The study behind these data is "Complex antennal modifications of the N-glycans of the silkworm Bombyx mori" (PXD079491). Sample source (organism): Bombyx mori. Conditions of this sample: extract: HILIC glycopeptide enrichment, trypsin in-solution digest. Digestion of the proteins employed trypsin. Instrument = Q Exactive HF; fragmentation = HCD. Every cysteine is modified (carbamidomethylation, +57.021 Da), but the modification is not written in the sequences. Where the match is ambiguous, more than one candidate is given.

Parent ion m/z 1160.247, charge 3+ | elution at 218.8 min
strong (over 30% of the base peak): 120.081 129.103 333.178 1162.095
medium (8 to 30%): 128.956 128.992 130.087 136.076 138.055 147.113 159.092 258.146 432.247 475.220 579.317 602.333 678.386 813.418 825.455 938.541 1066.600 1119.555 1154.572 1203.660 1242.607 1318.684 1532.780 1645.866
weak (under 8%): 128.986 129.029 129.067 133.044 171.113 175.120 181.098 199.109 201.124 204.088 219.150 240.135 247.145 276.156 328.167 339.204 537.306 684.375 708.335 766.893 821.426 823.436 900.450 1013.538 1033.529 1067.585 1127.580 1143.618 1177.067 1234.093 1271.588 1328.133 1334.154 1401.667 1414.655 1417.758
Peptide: (pyro)-QVKPTFESLNNGDCFILDVDHQIFVFVGEK - confident
Monoisotopic mass: 3477.6915 Da; Intensity explained: 72%; Bonds covered: 23 of 29; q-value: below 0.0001; Species: Bombyx mori; Observed mass: 3477.719 Da
Fragment annotation:
m/z 120.081: imm. F
m/z 129.103: y1-H2O
m/z 130.087: y1-NH3
m/z 133.044: imm. C(cam)
m/z 147.113: y1
m/z 171.113: int(PT-CO)
m/z 181.098: int(PT-H2O)
m/z 199.109: int(PT)
m/z 201.124: int(SL)
m/z 219.150: int(FV-CO)
m/z 247.145: int(FV)
m/z 258.146: y2-H2O
m/z 276.156: y2
m/z 333.178: y3
m/z 339.204: b3
m/z 432.247: y4
m/z 475.220: int(PTFE)
m/z 537.306: b5
m/z 579.317: y5
m/z 602.333: y10++
m/z 678.386: y6
m/z 684.375: b6
m/z 766.893: y13++
m/z 813.418: b7
m/z 823.436: y14++
m/z 825.455: y7
m/z 900.450: b8
m/z 938.541: y8
m/z 1013.538: b9
m/z 1033.529: y17++
m/z 1066.600: y9
m/z 1119.555: y19++
m/z 1127.580: b10
m/z 1154.572: p-NH3+++
m/z 1203.660: y10
m/z 1318.684: y11
m/z 1417.758: y12
m/z 1532.780: y13
m/z 1645.866: y14